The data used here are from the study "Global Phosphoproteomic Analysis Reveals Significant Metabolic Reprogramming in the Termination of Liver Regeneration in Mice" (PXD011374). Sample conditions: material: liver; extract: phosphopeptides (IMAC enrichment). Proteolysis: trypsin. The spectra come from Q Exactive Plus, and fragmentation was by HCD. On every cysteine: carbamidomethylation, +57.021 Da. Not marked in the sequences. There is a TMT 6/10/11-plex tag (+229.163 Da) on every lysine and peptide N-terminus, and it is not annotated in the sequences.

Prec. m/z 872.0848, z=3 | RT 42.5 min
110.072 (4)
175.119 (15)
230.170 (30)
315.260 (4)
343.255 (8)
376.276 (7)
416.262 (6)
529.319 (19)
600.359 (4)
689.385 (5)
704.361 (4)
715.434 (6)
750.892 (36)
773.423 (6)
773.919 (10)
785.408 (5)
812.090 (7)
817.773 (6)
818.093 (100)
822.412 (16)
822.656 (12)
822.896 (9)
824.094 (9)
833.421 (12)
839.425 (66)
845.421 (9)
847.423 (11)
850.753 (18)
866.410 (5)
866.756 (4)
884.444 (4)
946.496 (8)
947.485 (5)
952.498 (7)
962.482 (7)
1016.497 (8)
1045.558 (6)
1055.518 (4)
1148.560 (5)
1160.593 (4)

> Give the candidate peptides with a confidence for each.
LADAM[Oxidation]AES[Phospho]PSRDVVGSGTELQR (confidence 99%)

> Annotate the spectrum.
175.119 -> y1 | 416.262 -> y3 | 847.423 -> y8 | 946.496 -> y9 | 1045.558 -> y10 | 1160.593 -> y11 | 750.892 -> y14^2+ | 343.255 -> b1 | 529.319 -> b3 | 600.359 -> b4 | 785.408 -> y15-H3PO4^2+ | 1016.497 -> b8-H3PO4 | 315.260 -> a1 | 839.425 -> precursor-H3PO4^3+ | 850.753 -> precursor-CH4SO^3+ | 866.410 -> precursor-NH3^3+ | 230.170 -> whole tag